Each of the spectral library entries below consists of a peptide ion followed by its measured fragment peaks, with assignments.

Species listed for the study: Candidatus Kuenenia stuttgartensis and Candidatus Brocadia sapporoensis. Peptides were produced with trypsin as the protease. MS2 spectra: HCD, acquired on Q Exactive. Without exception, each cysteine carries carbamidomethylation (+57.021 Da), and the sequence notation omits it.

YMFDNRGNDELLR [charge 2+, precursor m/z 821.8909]
116.071,8
120.081,22 F immonium
129.103,18
136.076,47 Y immonium
158.093,18 y1-NH3+
159.091,6
175.120,96 y1+
186.088,9
199.181,33 internal-LL-CO
219.114,34
227.176,12 internal-LL
242.150,7
267.117,51 a2+
271.178,16 y2-NH3+
288.204,8 y2+
295.112,19 b2+
332.124,7
349.152,15
363.201,24
401.290,22 y3+
416.264,9
530.332,59 y4+
535.276,14 y9-NH3++
543.789,100 y9++
557.249,10
575.280,37
704.326,9
803.393,25
812.883,7 precursor-H2O++
813.377,28 precursor-NH3++
816.426,24 y7+
902.369,9
1113.448,41 b9+
1157.613,8
1184.573,8 y10-NH3+
1242.492,16 b10+
1331.636,18 y11-NH3+
1355.576,9 b11+
1440.662,10 a12+
1468.649,10 b12+
How sure: 0.99

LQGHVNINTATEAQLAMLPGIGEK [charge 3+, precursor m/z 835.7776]
120.081,8
129.102,20 y1-H2O+
130.086,6 y1-NH3+
136.075,6
147.113,12 y1+
155.081,16 internal-PG
173.092,8 internal-TA
175.119,10
200.102,13 internal-AQ
216.097,6 internal-NT
225.013,9
231.097,21 internal-TE
240.170,6
242.149,10 b2+
256.128,11
268.165,13 internal-LPG
272.171,7
284.123,6 internal-ATE-H2O
302.134,7 internal-ATE
316.168,6 b6-H2O++
325.186,6 internal-PGIG
333.176,25 y3+
436.229,9 b4+
446.260,6 y4+
454.229,15 internal-PGIGE
472.240,9
503.281,8 y5+
535.297,12 b5+
548.285,10
582.323,13 y6-H2O+
600.334,100 y6+
647.353,6
713.418,25 y7+
760.436,6
762.424,16 b7+
844.458,19 y8+
876.466,9 b8+
915.495,34 y9+
1028.578,17 y10+
1048.551,10 b10+
How sure: 0.99

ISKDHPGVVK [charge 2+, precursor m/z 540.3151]
84.046,6
84.082,48 K-NH3 immonium
86.097,57 L/I immonium
101.072,7
110.072,13 H immonium
118.999,7
120.082,33
126.056,5
129.103,100 y1-H2O+
130.087,22 y1-NH3+
141.103,6
145.098,9
147.113,38 y1+
155.082,6
169.098,9
173.093,6
173.129,8 a2+
191.119,10
216.136,15
219.114,10
240.099,8
246.183,8 y2+
250.124,5
256.047,9
260.198,12
282.184,19
292.069,11
301.060,8
315.205,6
353.218,6 internal-PGVV
395.268,7
404.241,5
470.330,10
483.772,13 y9++
499.325,26 y5+
588.371,8
636.383,6 y6+
751.410,12 y7+
966.521,5
1095.526,5
How sure: 0.99